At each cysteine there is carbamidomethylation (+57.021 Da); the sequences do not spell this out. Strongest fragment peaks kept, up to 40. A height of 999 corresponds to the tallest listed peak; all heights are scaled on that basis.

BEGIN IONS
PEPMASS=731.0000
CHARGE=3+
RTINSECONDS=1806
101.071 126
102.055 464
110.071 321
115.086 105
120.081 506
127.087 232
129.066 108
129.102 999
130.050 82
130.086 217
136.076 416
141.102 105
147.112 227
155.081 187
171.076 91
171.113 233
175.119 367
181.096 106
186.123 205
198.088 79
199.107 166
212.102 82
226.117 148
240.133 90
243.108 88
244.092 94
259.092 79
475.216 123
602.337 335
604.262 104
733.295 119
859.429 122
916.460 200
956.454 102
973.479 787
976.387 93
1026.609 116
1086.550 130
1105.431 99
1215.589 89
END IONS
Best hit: PTFEEENEEIGGGAEGGQGKR 0.99
PTMs: none
Elemental formula: C90H139N27O37
Intensity explained: 58%
Backbone bonds with an ion: 11 of 20
Protein's organism: Homo sapiens
Neutral mass: 2189.978 Da
Order taken from the database: P1-T2, F3-E4, N7-E8, G13-E15, G16-K20
Ions assigned: y1 +R at 175.119; y6 at 602.337; y9 +GAE at 859.429; y10 +G at 916.460; y11 +G at 973.479; y12 +I at 1086.550; y13 +E at 1215.589; b2 +PT at 199.107; b4 +FE at 475.216; b5 +E at 604.262; b6 +E at 733.295; b8 +NE at 976.387; b9 +E at 1105.431; y11-NH3 at 956.454; b2-H2O at 181.096; a2 at 171.113; GA internal at 129.066; GK internal at 186.123; GGQ internal at 243.108; EN internal at 244.092; EE internal at 259.092; immonium Q at 101.071; immonium E at 102.055; immonium F at 120.081

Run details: Organism of origin: Homo sapiens. Sample conditions: material: peripheral blood mononuclear cells; treatment: inflammatory stimulation; extract: nuclear proteins; method: Q Exactive LC-MS/MS. Note that fragmentation was by HCD.